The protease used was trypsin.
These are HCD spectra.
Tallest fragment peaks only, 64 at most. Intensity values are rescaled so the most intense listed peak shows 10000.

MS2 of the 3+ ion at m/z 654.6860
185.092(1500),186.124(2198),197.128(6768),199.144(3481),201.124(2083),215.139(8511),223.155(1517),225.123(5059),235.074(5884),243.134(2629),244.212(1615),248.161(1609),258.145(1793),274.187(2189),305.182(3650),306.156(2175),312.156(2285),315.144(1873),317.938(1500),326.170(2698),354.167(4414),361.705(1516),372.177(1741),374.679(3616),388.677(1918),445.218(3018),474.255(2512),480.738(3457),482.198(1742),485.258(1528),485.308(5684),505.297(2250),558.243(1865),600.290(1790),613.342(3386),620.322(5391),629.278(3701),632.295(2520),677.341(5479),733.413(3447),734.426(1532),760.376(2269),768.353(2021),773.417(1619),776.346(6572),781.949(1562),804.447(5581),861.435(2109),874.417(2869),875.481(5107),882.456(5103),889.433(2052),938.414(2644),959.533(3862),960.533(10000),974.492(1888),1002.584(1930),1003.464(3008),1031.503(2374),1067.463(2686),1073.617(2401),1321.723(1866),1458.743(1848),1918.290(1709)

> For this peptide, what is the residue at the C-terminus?
Lysine (K).

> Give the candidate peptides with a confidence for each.
VVPAHHDAFLAAIDTVSAK (very strong)

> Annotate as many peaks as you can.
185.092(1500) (unknown),186.124(2198) (unknown),197.128(6768) (unknown),199.144(3481) (b2),201.124(2083) (y2-NH3),215.139(8511) (unknown),223.155(1517) (unknown),225.123(5059) (unknown),235.074(5884) (unknown),243.134(2629) (unknown),244.212(1615) (unknown),248.161(1609) (unknown),258.145(1793) (VSA internal),274.187(2189) (unknown),305.182(3650) (y3),306.156(2175) (PAH internal),312.156(2285) (unknown),315.144(1873) (unknown),317.938(1500) (unknown),326.170(2698) (unknown),354.167(4414) (unknown),361.705(1516) (unknown),372.177(1741) (unknown),374.679(3616) (unknown),388.677(1918) (unknown),445.218(3018) (unknown),474.255(2512) (unknown),480.738(3457) (unknown),482.198(1742) (unknown),485.258(1528) (unknown),485.308(5684) (unknown),505.297(2250) (y5),558.243(1865) (PAHHD internal),600.290(1790) (unknown),613.342(3386) (unknown),620.322(5391) (y6),629.278(3701) (PAHHDA internal),632.295(2520) (unknown),677.341(5479) (unknown),733.413(3447) (y7),734.426(1532) (unknown),760.376(2269) (unknown),768.353(2021) (unknown),773.417(1619) (unknown),776.346(6572) (unknown),781.949(1562) (unknown),804.447(5581) (y8),861.435(2109) (unknown),874.417(2869) (unknown),875.481(5107) (y9),882.456(5103) (y17^2),889.433(2052) (unknown),938.414(2644) (unknown),959.533(3862) (unknown),960.533(10000) (unknown),974.492(1888) (b9),1002.584(1930) (unknown),1003.464(3008) (unknown),1031.503(2374) (unknown),1067.463(2686) (unknown),1073.617(2401) (unknown),1321.723(1866) (unknown),1458.743(1848) (y14),1918.290(1709) (unknown)

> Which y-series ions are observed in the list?
y3, y5, y6, y7, y8, y9, y14 and y17.

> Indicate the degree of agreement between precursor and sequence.
The calculated m/z equals 654.6863; accordingly, the error equals -0.5 ppm.

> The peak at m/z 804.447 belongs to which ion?
m/z 804.447 = y8; the last 8 residues (AIDTVSAK), charge 1+.

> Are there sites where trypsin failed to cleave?
None present.